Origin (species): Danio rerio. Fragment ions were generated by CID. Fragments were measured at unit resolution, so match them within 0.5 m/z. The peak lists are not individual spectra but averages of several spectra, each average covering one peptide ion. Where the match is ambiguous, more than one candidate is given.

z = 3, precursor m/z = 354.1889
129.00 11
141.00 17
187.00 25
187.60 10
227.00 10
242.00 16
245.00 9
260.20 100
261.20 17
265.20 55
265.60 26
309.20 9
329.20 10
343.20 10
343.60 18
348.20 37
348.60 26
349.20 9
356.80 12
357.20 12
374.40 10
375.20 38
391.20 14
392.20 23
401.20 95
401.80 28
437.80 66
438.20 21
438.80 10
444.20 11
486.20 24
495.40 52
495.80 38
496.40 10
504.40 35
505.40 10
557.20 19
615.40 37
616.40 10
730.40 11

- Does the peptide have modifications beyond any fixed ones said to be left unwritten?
  Modifications to report: none.

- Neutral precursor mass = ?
  1059.545 Da; that is (m/z − 1.00728) times 3.

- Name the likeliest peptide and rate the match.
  {"ADKEIEDLK": "very strong"}

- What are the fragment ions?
  y1-H2O	129.00
b2	187.00
y2	260.20
y5++	309.20
b6++	343.60
p-H2O+++	348.20
y3-H2O	357.20
y3	375.20
b7-H2O++	392.20
b7++	401.20
y7++	437.80
b4	444.20
y8++	495.40
y4	504.40
y4 iso1	505.40
b5	557.20